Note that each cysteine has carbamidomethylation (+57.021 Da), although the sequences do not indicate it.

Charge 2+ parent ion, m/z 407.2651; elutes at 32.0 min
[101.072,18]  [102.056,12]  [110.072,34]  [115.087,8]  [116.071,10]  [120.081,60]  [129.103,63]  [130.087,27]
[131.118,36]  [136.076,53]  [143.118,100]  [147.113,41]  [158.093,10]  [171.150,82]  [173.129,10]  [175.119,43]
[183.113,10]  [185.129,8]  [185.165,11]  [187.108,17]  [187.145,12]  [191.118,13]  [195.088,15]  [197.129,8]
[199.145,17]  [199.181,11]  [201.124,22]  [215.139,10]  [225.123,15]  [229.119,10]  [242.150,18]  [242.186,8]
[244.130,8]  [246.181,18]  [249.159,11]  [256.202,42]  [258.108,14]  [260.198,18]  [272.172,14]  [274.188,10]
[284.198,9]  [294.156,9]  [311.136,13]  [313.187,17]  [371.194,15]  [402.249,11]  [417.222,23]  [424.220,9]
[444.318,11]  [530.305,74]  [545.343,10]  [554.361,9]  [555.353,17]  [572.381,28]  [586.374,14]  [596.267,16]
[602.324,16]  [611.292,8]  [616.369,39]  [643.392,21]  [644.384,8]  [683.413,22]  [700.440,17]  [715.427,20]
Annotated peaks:
mz,ion
147.11,y1 +K
260.20,y2 +I
444.32,y4 +AL
572.38,y5 +Q
700.44,y6 +Q
242.15,b2 +LQ
129.10,y1-18
130.09,y1-17
242.19,y2-18
555.35,y5-17
683.41,y6-17
225.12,b2-17
424.22,b4-17
101.07,imm Q
Interpretation: LQQALIK
Estimated confidence: confident, 98%
PTMs: none
Molecular formula: C37H68N10O10
Theoretical neutral mass: 812.5120 Da
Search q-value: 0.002

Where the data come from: The protease here was trypsin. The fragmentation method was HCD, and the measurements were made on Q Exactive.